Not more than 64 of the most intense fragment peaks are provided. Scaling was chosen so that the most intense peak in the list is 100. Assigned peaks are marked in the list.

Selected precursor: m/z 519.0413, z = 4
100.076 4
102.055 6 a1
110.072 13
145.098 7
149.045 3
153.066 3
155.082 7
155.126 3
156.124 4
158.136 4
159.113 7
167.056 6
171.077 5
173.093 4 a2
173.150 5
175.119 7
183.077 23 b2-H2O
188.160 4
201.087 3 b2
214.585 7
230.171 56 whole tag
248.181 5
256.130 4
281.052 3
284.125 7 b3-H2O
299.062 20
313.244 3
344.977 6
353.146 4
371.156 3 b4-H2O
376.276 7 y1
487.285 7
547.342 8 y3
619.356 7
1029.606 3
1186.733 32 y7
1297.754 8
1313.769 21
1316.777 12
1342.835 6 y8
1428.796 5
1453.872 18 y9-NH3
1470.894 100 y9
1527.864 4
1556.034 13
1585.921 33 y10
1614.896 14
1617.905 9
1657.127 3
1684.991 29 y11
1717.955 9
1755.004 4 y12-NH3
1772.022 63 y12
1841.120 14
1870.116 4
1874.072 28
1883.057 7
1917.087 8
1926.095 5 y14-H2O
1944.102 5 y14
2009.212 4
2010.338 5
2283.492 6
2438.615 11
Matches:
- (ac)-SATSVDQRPK(tmt)GQGNK(tmt)	firm, 99%
Monoisotopic mass: 2072.1380 Da
Error: -0.9 ppm
Matched intensity: 55%
Bonds covered: 10 of 14
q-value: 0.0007
From protein: YTH domain-containing family protein 3 (YTHDF3, Q7Z739)

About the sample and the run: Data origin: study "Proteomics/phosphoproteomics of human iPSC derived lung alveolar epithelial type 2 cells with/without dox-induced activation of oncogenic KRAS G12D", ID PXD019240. The biological source of the sample is Homo sapiens. Sample details: strain: iPSC line with NKX2-1 GFP and SFTPC tdTomato reporters; material: iPSC-derived alveolar epithelial type 2 cells; genotype: doxycycline-inducible KRAS G12D in AAVS1; extract: whole proteome; tmt mix: doxycycline vs vehicle. The enzyme used for digestion was trypsin. Spectrometer: Q Exactive HF-X. These are deconvoluted peaks, so an ion of higher charge, the precursor included, can appear at its 1+ m/z.